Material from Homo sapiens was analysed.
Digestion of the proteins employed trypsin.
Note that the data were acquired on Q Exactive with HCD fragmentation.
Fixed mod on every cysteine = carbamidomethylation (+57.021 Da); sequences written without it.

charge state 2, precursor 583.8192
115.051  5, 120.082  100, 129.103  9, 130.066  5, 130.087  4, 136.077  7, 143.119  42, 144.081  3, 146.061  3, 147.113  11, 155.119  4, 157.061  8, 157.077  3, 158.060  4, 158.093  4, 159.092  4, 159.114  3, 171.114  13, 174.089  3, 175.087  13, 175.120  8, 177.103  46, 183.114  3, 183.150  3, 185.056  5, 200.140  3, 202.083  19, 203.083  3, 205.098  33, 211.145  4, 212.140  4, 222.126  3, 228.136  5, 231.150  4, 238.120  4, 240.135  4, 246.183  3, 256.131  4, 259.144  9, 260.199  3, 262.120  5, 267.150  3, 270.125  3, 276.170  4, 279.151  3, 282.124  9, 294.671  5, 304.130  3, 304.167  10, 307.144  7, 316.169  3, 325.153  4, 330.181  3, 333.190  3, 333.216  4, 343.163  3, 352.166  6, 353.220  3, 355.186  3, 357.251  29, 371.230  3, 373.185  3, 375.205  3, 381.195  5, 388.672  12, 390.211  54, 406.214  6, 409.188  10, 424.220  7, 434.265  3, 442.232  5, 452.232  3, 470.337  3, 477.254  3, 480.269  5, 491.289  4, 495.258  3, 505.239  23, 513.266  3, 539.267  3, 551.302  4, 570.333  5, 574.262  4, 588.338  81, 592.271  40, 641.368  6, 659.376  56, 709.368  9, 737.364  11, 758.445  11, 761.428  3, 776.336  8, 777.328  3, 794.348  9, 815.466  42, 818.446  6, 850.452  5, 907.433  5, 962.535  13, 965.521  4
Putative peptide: GFFGVAPGTSVK - 99%
Calculated monoisotopic mass: 1165.6132 Da
Precursor mass error: +9.2 ppm
Share of listed intensity explained: 54%
Bond coverage: 10 of 11
Source protein: Phosphoenolpyruvate carboxykinase, cytosolic [GTP] (PCK1, P35558)
Observed mass: 1165.624 Da
Termini: one end was not made by the enzyme
Annotation:
y1+ 147.113
y2+ 246.183
y3+ 333.216
y4+ 434.265
y5+ 491.289
y6+ 588.338
y6++ 294.671
y7+ 659.376
y8+ 758.445
y9+ 815.466
y10+ 962.535
b2+ 205.098
b3+ 352.166
b4+ 409.188
y1-H2O+ 129.103
y1-NH3+ 130.087
y6-H2O+ 570.333
y7-H2O+ 641.368
a2+ 177.103
a4+ 381.195
internal VA-CO 143.119
internal VA 171.114
internal GVA 228.136
internal PGT-H2O 238.120
internal PGT 256.131
internal FGV 304.167
internal PGTS 343.163
internal FGVA 375.205
internal PGTSV 442.232
immonium F 120.082